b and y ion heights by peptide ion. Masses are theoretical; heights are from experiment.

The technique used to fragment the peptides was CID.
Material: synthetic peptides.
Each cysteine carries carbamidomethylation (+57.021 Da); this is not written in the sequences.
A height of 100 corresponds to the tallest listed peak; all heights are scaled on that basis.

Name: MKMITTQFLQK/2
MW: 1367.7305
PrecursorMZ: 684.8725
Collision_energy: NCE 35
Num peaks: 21
260.143 18 b2
275.171 4 y2
388.255 5 y3
391.183 24 b3
504.267 27 b4
535.324 15 y4
555.305 1 y9²⁺
605.315 9 b5
611.820 2 b10²⁺
619.352 13 y10²⁺
663.382 17 y5
706.363 5 b6
764.430 29 y6
834.421 8 b7
865.478 92 y7
978.562 61 y8
981.490 6 b8
1094.574 12 b9
1109.602 100 y9
1222.632 12 b10
1237.697 2 y10

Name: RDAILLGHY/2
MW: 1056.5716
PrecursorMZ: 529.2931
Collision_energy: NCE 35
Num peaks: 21
182.081 3 y1
245.126 6 y4²⁺
272.135 3 b2
301.668 3 y5²⁺
319.140 19 y2
341.716 2 b6²⁺
343.172 2 b3
358.211 3 y6²⁺
370.227 1 b7²⁺
376.162 20 y3
438.756 98 b8²⁺
456.257 11 b4
489.246 11 y4
569.341 20 b5
602.330 7 y5
682.425 49 b6
715.414 1 y6
739.446 100 b7
786.451 3 y7
876.505 7 b8
901.478 1 y8

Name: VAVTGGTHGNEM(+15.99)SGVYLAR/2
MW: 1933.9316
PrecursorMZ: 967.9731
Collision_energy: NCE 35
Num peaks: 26
359.240 8 y3
522.303 42 y4
675.317 25 y12²⁺
678.393 25 y6
723.378 50 b8
725.841 8 y13²⁺
754.352 25 y14²⁺
765.425 33 y7
780.400 17 b9
782.862 50 y15²⁺
833.386 100 y16²⁺
882.920 58 y17²⁺
894.443 17 b10
912.461 25 y8
918.439 33 y18²⁺
1023.485 33 b11
1041.503 8 y9
1155.546 17 y10
1170.521 8 b12
1212.568 92 y11
1349.627 58 y12
1413.643 17 b15
1507.696 8 y14
1564.717 17 y15
1576.706 8 b16
1689.790 8 b17

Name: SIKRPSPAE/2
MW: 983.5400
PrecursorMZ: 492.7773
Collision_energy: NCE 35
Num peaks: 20
148.060 6 y1
201.123 19 b2
219.098 6 y2
291.690 1 b5²⁺
316.150 52 y3
329.218 2 b3
335.206 2 b6²⁺
383.732 21 b7²⁺
392.719 100 y7²⁺
403.182 5 y4
419.251 67 b8²⁺
449.261 11 y8²⁺
485.319 55 b4
500.235 13 y5
582.372 5 b5
656.336 42 y6
669.404 28 b6
766.457 8 b7
784.431 85 y7
837.494 19 b8

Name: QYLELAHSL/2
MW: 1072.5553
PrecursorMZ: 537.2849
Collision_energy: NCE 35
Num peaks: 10
219.134 10 y2
292.129 20 b2
356.193 60 y3
391.724 20 y7²⁺
405.213 10 b3
427.230 100 y4
428.222 20 b7²⁺
471.738 60 b8²⁺
669.357 70 y6
782.441 40 y7

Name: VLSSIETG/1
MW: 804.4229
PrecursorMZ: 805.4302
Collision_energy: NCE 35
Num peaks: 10
300.192 6 b3
306.130 3 y3
387.224 18 b4
419.214 6 y4
500.308 85 b5
506.246 10 y5
593.278 68 y6
629.350 100 b6
706.362 3 y7
730.398 97 b7

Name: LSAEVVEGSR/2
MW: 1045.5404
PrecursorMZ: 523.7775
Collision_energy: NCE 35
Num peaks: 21
175.119 4 y1
201.123 21 b2
262.151 5 y2
272.160 3 b3
319.172 41 y3
323.680 2 y6²⁺
388.201 2 y7²⁺
401.203 21 b4
423.719 10 y8²⁺
448.215 62 y4
467.235 2 y9²⁺
500.271 35 b5
547.283 100 y5
599.340 19 b6
646.352 56 y6
728.383 17 b7
775.394 25 y7
785.404 3 b8
846.432 49 y8
872.436 2 b9
933.464 11 y9

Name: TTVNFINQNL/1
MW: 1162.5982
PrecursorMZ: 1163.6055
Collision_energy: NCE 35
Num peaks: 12
374.203 1 y3
416.214 2 b4
488.246 56 y4
563.282 20 b5
601.330 19 y5
676.366 45 b6
748.399 39 y6
790.409 29 b7
862.442 61 y7
918.468 100 b8
961.510 34 y8
1032.511 99 b9

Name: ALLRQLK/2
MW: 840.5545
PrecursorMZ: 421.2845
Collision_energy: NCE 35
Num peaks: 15
147.113 18 y1
185.128 16 b2
260.197 5 y2
291.690 2 b5²⁺
298.213 3 b3
329.224 32 y5²⁺
348.232 2 b6²⁺
385.766 30 y6²⁺
388.255 2 y3
454.314 10 b4
544.357 20 y4
582.372 24 b5
657.441 62 y5
695.456 100 b6
770.525 2 y6

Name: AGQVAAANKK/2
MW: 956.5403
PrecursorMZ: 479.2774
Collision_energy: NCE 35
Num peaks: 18
147.113 3 y1
257.124 50 b3
275.208 3 y2
356.193 22 b4
389.251 12 y3
406.225 49 b9²⁺
415.248 19 y8²⁺
427.230 14 b5
443.759 38 y9²⁺
460.288 36 y4
498.267 11 b6
531.325 46 y5
569.304 3 b7
602.362 100 y6
683.347 6 b8
701.430 51 y7
811.442 6 b9
829.489 5 y8